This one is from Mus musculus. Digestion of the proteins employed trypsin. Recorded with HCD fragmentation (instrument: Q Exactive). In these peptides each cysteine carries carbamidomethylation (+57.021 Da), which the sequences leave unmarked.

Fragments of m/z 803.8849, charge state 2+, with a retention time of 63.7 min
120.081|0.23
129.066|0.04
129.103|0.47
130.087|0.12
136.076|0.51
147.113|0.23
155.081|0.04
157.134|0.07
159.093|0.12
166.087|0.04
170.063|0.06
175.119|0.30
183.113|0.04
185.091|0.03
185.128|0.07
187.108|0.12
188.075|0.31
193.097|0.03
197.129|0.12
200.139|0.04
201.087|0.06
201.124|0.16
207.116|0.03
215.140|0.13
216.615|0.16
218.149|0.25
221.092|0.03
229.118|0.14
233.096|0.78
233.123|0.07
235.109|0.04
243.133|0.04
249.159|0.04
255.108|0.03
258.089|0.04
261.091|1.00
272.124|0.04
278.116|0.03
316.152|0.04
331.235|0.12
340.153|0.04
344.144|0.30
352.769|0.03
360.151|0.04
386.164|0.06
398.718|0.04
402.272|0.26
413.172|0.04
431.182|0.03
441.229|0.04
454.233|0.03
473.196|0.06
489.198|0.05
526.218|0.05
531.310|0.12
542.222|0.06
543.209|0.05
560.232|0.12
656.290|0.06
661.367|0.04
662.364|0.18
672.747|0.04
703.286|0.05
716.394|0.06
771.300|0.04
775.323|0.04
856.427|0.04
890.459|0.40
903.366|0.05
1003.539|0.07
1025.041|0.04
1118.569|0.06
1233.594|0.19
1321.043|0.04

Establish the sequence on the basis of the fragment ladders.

Precursor m/z = 803.8849, charge = 2+, neutral mass = 1605.755 Da.

In the y series, reading runs from the C-terminus and begins at water plus a proton (19.018):
y1 147.113: +128.095 = K
y2 218.149: +71.036 = A
y3 331.235: +113.086 = L/I
y4 402.272: +71.037 = A
y5 531.310: +129.038 = E
y7 716.394: +185.084 = a gap, perhaps A + N, or G + Q
y9 890.459: +174.065 = tentatively S + S
y10 1003.539: +113.080 = L/I
y11 1118.569: +115.030 = D
y12 1233.594: +115.025 = D
The whole peptide (MH+) lies 373.17 above the last y ion, matching an unresolved gap

The b series goes from the N-terminus, and its starting value is a proton (1.007):
b2 261.091: +260.084 = a gap, perhaps E + M
b4 489.198: +228.107 = a gap, perhaps D + L/I, or E + V, or M + P

Across the two ladders, b 261.091 to the complement of y 1233.594: 113.08 = L/I

What the steps support is <gap 260.084>LDDL<gap 174.065><gap 185.084>EALAK; they leave the rest open. L = Leu or Ile.

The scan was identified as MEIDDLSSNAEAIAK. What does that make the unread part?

- ME: calculated 260.083, observed 260.084
- SS: calculated 174.064, observed 174.065
- NA: calculated 185.080, observed 185.084
Total: 1605.756 Da calculated, 1605.755 Da from the precursor.

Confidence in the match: secure, 99%
Ion assignments:
129.103,y1-H2O
130.087,y1-NH3
147.113,y1
157.134,int(AI-CO)
185.128,int(AI)
200.139,y2-H2O
201.087,int(AE)
201.124,y2-NH3
215.140,int(EI-CO)
218.149,y2
229.118,int(ID)
233.096,a2
243.133,int(EI)
261.091,b2
272.124,int(AEA)
316.152,int(DLS)
331.235,y3
344.144,int(IDD)
360.151,int(SSNA)
386.164,int(NAEA)
402.272,y4
489.198,b4
531.310,y5
716.394,y7
890.459,y9
1003.539,y10
1118.569,y11
1233.594,y12